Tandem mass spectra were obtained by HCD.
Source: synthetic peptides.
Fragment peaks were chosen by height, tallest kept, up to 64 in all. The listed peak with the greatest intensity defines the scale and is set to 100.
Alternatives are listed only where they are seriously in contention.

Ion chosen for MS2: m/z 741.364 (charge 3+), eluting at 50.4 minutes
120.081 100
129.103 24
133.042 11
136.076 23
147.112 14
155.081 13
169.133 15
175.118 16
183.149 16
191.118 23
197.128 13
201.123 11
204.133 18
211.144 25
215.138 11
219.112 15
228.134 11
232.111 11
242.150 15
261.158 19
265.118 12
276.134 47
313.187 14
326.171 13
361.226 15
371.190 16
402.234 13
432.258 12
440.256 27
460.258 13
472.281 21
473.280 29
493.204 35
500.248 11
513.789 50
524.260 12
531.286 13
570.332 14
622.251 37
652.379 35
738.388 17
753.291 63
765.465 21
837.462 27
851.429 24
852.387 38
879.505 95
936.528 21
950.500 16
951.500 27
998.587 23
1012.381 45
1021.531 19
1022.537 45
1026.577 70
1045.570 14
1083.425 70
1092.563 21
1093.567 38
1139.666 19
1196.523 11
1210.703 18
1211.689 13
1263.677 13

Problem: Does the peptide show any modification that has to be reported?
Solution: Yes, this peptide has carbamidomethylation on C12 and carbamidomethylation on C16.

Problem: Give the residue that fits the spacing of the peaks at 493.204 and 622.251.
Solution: The gap is 129.047, which matches glutamate (E), residue mass 129.043.

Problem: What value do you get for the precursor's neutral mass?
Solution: Subtract 1.00728 from the m/z and multiply the result by 3: 2221.070 Da.

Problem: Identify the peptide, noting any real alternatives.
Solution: LVRPADINFLAC[Carbamidomethyl]VMEC[Carbamidomethyl]EGK
Confidence: 0.99

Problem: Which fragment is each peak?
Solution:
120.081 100 F immonium
129.103 24 y_1-H2O
133.042 11 C(cam) immonium
136.076 23 ?
147.112 14 y_1
155.081 13 ?
169.133 15 ?
175.118 16 ?
183.149 16 ?
191.118 23 ?
197.128 13 ?
201.123 11 ?
204.133 18 y_2
211.144 25 ?
215.138 11 ?
219.112 15 ?
228.134 11 int. IN
232.111 11 ?
242.150 15 ?
261.158 19 int. FL
265.118 12 ?
276.134 47 ?
313.187 14 ?
326.171 13 ?
361.226 15 ?
371.190 16 ?
402.234 13 ?
432.258 12 ?
440.256 27 b_8++
460.258 13 ?
472.281 21 ?
473.280 29 ?
493.204 35 y_4
500.248 11 ?
513.789 50 b_9++
524.260 12 ?
531.286 13 ?
570.332 14 b_10++
622.251 37 y_5
652.379 35 b_6
738.388 17 ?
753.291 63 y_6
765.465 21 b_7
837.462 27 ?
851.429 24 ?
852.387 38 ?
879.505 95 b_8
936.528 21 ?
950.500 16 ?
951.500 27 ?
998.587 23 ?
1012.381 45 y_8
1021.531 19 ?
1022.537 45 ?
1026.577 70 b_9
1045.570 14 ?
1083.425 70 y_9
1092.563 21 ?
1093.567 38 ?
1139.666 19 b_10
1196.523 11 y_10
1210.703 18 b_11
1211.689 13 ?
1263.677 13 ?